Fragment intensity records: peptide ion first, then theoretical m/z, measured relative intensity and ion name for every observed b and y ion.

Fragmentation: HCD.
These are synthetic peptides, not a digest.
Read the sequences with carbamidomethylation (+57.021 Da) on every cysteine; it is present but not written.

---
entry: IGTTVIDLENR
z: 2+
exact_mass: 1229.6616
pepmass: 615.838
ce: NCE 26
masses: [171.11, 175.12, 272.16, 289.16, 373.21, 380.20, 418.20, 429.74, 472.28, 480.26, 530.79, 531.29, 646.32, 700.39, 759.40, 858.47, 959.52, 1060.56, 1117.58]
heights: [90, 10, 80, 80, 40, 10, 70, 20, 140, 20, 50, 170, 460, 20, 1000, 350, 240, 70, 190]
label: ["b2", "y1", "b3", "y2", "b4", "y6^2+", "y3", "y7^2+", "b5", "y8^2+", "y9^2+", "y4", "y5", "b7", "y6", "y7", "y8", "y9", "y10"]

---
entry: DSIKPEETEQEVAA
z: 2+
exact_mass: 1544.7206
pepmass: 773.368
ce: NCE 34
masses: [161.09, 203.07, 260.16, 316.15, 444.25, 450.72, 515.24, 541.30, 579.27, 643.79, 670.34, 799.38, 900.43, 1029.47, 1157.53, 1286.57]
heights: [610, 230, 100, 140, 120, 150, 300, 50, 160, 510, 160, 700, 690, 1000, 460, 610]
label: ["y2", "b2", "y3", "b3", "b4", "b8^2+", "b9^2+", "b5", "b10^2+", "b11^2+", "b6", "b7", "b8", "b9", "b10", "b11"]

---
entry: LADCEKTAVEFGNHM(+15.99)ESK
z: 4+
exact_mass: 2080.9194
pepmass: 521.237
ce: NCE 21
masses: [185.13, 234.14, 483.21, 547.73, 594.93, 597.27, 633.27, 656.95]
heights: [192, 38, 77, 38, 38, 77, 885, 1000]
label: ["b2", "y2", "y8^2+", "y9^2+", "y15^3+", "y10^2+", "y16^3+", "y17^3+"]

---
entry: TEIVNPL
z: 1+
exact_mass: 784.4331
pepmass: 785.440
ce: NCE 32
masses: [229.15, 231.10, 343.20, 344.18, 443.25, 557.29]
heights: [890, 1000, 330, 860, 190, 80]
label: ["y2", "b2", "y3", "b3", "b4", "b5"]

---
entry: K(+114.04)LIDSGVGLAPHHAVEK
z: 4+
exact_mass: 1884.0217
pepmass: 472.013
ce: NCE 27
masses: [147.11, 276.16, 334.52, 353.53, 356.23, 360.69, 364.70, 375.22, 386.55, 409.22, 414.23, 444.74, 446.26, 469.31, 501.28, 529.79, 579.32, 583.32, 584.34, 607.84, 651.35, 651.86, 671.37, 708.87, 720.38, 728.39, 817.43, 827.46, 884.48, 888.47, 1058.57]
heights: [40, 40, 10, 30, 110, 100, 10, 20, 20, 370, 10, 260, 30, 50, 90, 1000, 110, 70, 70, 90, 80, 40, 40, 90, 40, 460, 170, 30, 30, 50, 20]
label: ["y1", "y2", "y9^3+", "y10^3+", "b2", "y6^2+", "b6^2+", "y3", "y11^3+", "y7^2+", "b7^2+", "y8^2+", "y4", "b3", "y9^2+", "y10^2+", "y11^2+", "y5", "b4", "y12^2+", "y13^2+", "b12^2+", "b5", "y14^2+", "y6", "b6", "y7", "b7", "b8", "y8", "y10"]

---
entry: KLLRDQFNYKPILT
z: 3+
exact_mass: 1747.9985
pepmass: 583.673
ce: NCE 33
masses: [120.07, 233.15, 242.19, 313.70, 377.73, 443.29, 451.27, 508.29, 571.38, 589.82, 626.40, 653.87, 702.39, 734.44, 754.42, 758.94, 810.96, 815.48, 848.49, 901.53, 1015.57, 1178.63, 1306.73]
heights: [1000, 631, 109, 109, 87, 435, 130, 348, 130, 500, 152, 718, 609, 87, 456, 544, 370, 217, 65, 130, 239, 652, 87]
label: ["y1", "y2", "b2", "b5^2+", "b6^2+", "y4", "b7^2+", "b8^2+", "y5", "b9^2+", "b5", "b10^2+", "b11^2+", "y6", "y12^2+", "b12^2+", "y13^2+", "b13^2+", "y7", "b7", "b8", "b9", "b10"]

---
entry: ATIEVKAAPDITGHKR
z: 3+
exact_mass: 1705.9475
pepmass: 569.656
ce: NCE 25
masses: [173.09, 175.12, 249.15, 299.67, 303.21, 356.22, 415.22, 440.27, 462.26, 497.29, 497.78, 498.77, 514.29, 533.29, 555.31, 597.34, 598.34, 605.84, 646.88, 711.40, 713.42, 766.93, 767.94, 784.46, 818.46, 826.45, 923.51, 996.54, 1065.58, 1109.62]
heights: [286, 190, 95, 333, 48, 619, 286, 95, 524, 476, 238, 48, 143, 476, 190, 953, 667, 48, 714, 1000, 95, 190, 905, 238, 95, 95, 238, 429, 95, 95]
label: ["b2", "y1", "y4^2+", "y5^2+", "y2", "y6^2+", "b4", "y3", "y8^2+", "y4", "y9^2+", "b10^2+", "b5", "y10^2+", "b11^2+", "y11^2+", "y5", "b12^2+", "y12^2+", "y13^2+", "b7", "b15^2+", "y14^2+", "b8", "y15^2+", "y7", "y8", "b10", "y10", "b11"]

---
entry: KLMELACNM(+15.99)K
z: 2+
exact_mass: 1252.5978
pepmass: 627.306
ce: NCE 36
masses: [147.11, 242.19, 294.15, 373.23, 408.19, 502.27, 568.22, 615.35, 639.26, 686.39, 752.34, 846.42, 881.39, 1012.43, 1125.51]
heights: [437, 563, 437, 375, 437, 125, 687, 375, 875, 312, 500, 312, 563, 1000, 125]
label: ["y1", "b2", "y2", "b3", "y3", "b4", "y4", "b5", "y5", "b6", "y6", "b7", "y7", "y8", "y9"]